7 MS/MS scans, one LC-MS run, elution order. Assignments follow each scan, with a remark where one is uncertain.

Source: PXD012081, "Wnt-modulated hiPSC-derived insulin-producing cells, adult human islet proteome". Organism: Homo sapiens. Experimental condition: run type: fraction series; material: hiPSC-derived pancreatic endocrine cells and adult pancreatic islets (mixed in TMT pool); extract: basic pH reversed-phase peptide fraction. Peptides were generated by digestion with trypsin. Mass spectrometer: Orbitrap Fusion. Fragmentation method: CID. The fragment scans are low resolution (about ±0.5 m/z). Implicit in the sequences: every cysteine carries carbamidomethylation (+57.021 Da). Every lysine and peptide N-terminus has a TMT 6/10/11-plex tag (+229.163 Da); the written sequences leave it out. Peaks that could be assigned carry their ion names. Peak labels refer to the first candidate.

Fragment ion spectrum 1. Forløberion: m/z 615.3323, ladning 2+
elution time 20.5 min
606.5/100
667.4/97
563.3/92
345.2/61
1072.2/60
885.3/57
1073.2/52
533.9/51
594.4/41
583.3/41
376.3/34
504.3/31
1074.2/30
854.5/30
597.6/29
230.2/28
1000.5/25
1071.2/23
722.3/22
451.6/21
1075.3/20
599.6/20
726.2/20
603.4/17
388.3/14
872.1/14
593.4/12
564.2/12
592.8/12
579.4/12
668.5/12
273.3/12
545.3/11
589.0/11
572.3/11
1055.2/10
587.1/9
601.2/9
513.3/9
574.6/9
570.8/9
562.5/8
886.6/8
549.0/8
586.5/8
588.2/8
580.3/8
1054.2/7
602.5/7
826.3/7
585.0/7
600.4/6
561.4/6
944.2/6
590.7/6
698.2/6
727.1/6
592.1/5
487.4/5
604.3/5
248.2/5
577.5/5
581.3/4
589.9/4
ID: none found

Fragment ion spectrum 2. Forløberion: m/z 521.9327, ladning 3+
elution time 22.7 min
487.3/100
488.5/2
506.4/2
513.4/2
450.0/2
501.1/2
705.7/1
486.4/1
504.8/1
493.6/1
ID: no confident match

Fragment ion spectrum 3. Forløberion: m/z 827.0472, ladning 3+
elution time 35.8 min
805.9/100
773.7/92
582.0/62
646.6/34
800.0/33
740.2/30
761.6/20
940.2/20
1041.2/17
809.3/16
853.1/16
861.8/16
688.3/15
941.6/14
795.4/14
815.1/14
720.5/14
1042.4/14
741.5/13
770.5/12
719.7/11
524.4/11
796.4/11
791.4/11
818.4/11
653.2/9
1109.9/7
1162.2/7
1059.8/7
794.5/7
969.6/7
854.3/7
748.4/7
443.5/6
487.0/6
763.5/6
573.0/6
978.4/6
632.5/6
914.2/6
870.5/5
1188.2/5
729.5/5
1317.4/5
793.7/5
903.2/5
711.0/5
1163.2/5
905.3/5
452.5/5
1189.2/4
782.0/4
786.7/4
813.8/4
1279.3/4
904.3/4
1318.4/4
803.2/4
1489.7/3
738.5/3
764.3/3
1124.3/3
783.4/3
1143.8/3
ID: not identified

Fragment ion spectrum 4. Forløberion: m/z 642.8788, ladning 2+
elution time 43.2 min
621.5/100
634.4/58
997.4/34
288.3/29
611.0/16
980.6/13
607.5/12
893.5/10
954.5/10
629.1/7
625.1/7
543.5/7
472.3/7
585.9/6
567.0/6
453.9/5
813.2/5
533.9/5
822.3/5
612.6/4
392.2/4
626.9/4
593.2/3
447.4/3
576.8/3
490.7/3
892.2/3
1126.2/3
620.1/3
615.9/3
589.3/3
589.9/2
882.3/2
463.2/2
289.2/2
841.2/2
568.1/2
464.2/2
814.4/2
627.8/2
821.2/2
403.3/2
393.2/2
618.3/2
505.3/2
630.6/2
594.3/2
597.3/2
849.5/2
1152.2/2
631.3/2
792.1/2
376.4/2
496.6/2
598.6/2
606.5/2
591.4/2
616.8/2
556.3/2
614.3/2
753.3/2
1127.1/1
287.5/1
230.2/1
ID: unknown

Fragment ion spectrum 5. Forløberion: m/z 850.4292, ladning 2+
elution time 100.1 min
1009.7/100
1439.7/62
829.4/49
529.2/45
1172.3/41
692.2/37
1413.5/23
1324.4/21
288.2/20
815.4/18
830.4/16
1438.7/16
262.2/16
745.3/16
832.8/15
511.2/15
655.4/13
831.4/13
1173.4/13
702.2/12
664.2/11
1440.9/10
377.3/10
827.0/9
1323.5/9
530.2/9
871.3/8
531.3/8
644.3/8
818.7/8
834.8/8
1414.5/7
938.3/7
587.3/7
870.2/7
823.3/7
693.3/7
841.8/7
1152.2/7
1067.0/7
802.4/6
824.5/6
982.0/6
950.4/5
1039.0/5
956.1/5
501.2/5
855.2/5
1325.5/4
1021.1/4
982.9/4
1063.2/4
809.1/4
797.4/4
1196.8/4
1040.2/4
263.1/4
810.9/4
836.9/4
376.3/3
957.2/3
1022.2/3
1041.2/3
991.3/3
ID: no peptide assigned

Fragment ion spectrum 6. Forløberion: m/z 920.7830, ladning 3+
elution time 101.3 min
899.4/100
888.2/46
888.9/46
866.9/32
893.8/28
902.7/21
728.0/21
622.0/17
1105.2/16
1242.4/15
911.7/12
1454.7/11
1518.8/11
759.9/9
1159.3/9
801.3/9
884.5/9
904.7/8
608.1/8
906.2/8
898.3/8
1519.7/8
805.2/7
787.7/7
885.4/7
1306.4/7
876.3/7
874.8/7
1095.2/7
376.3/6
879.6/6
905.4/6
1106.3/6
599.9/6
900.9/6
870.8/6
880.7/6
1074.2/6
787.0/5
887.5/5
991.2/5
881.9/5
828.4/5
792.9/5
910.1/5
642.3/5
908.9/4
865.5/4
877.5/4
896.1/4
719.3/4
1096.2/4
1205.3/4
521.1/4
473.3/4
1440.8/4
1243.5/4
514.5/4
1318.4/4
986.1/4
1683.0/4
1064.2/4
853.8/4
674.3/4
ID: unknown

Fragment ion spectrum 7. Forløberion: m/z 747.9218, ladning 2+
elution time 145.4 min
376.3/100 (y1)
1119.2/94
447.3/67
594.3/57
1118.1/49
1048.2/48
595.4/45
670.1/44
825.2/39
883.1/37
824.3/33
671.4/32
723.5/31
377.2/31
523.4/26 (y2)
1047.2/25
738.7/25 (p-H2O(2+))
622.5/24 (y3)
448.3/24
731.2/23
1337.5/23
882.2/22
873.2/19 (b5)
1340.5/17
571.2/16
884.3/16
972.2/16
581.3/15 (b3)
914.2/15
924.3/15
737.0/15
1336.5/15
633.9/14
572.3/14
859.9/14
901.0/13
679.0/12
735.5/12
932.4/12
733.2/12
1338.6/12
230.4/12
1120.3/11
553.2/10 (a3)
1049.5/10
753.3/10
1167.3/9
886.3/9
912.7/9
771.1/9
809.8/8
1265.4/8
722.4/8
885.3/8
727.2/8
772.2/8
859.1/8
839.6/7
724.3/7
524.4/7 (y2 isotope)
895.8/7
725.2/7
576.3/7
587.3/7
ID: FGFYEVFK, 0.50